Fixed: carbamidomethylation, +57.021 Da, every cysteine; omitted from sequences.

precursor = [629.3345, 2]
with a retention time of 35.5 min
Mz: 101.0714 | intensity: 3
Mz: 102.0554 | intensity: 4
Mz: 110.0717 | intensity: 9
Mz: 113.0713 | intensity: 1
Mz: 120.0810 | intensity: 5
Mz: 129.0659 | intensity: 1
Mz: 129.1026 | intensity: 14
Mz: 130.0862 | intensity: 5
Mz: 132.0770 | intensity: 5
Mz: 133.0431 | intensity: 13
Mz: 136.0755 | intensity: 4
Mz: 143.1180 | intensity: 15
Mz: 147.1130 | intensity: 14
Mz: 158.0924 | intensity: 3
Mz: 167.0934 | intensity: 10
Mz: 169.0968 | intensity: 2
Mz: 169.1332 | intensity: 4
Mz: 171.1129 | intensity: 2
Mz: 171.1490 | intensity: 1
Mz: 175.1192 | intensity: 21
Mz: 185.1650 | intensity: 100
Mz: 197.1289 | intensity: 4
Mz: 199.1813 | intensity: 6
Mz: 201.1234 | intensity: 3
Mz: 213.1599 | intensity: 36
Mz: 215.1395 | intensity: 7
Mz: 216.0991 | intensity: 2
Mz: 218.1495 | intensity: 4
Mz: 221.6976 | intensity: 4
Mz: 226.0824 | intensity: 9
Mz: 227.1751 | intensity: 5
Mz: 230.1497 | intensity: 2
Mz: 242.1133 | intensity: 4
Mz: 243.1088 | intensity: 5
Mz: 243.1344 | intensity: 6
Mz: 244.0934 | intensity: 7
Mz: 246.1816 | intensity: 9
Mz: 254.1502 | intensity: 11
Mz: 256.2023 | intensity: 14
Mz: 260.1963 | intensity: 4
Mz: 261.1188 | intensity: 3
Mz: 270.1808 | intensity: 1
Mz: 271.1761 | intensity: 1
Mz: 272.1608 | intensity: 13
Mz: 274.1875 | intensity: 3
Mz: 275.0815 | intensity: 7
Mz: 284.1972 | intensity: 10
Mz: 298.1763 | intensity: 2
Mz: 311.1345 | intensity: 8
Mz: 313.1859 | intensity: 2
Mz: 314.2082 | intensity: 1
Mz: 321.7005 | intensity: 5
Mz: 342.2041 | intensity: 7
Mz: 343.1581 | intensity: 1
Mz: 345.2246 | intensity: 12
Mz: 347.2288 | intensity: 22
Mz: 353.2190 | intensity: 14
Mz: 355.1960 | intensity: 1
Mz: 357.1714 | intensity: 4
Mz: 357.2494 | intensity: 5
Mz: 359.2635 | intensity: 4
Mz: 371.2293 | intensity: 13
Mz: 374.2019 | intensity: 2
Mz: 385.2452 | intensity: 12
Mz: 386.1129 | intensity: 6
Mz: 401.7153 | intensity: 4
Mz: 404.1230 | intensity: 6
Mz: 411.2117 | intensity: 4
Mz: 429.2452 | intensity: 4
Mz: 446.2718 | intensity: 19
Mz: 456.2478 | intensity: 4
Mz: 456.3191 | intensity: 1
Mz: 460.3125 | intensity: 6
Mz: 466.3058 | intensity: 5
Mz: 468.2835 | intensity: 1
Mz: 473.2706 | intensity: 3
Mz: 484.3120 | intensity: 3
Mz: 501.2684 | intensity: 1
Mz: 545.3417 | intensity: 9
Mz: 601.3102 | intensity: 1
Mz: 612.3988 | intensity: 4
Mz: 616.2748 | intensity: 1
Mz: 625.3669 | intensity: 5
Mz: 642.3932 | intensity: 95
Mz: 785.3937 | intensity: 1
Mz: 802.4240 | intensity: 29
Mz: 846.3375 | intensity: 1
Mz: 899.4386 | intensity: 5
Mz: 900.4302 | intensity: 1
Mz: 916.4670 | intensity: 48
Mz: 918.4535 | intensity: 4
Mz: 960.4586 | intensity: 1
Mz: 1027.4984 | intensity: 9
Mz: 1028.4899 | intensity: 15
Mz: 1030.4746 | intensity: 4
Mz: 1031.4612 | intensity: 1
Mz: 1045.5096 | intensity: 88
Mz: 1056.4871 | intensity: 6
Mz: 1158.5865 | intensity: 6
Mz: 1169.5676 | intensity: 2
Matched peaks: 175.1192 -> y1+; 345.2246 -> y3+; 446.2718 -> y4+; 545.3417 -> y5+; 642.3932 -> y6+; 321.7005 -> y6++; 802.4240 -> y7+; 401.7153 -> y7++; 916.4670 -> y8+; 1045.5096 -> y9+; 1158.5865 -> y10+; 213.1599 -> b2+; 342.2041 -> b3+; 456.2478 -> b4+; 616.2748 -> b5+; 158.0924 -> y1-NH3+; 271.1761 -> y2-NH3+; 429.2452 -> y4-NH3+; 625.3669 -> y6-NH3+; 313.1859 -> y6-NH3++; 785.3937 -> y7-NH3+; 899.4386 -> y8-NH3+; 1027.4984 -> y9-H2O+; 1028.4899 -> y9-NH3+; 185.1650 -> a2+; 314.2082 -> a3+; 143.1180 -> int(GI-CO); 169.1332 -> int(PV-CO); 171.1129 -> int(GI); 197.1289 -> int(PV); 201.1234 -> int(VT); 215.1395 -> int(IE-CO); 216.0991 -> int(EN-CO); 226.0824 -> int(EN-H2O); 243.1344 -> int(IE); 244.0934 -> int(EN); 254.1502 -> int(TGI-H2O); 272.1608 -> int(TGI); 275.0815 -> int(NC); 298.1763 -> int(PVT); 355.1960 -> int(PVTG); 371.2293 -> int(VTGI); 386.1129 -> int(ENC-H2O); 404.1230 -> int(ENC); 468.2835 -> int(PVTGI); 102.0554 -> imm(E); 133.0431 -> imm(C(cam))
Rank 1: VIENCPVTGIR
Confidence: 99%
PTMs: only the fixed ones
Chemical formula: C53H92N16O17S
Precursor error: -0.2 ppm
Matched intensity: 71%
Bonds covered: 9 of 10
From protein: Sarcosine dehydrogenase, mitochondrial (SARDH, Q9UL12)
Location: 231-241
Species: Homo sapiens
Observed mass: 1256.654 Da

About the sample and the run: The sample was obtained from Homo sapiens. MS/MS fragmentation: HCD.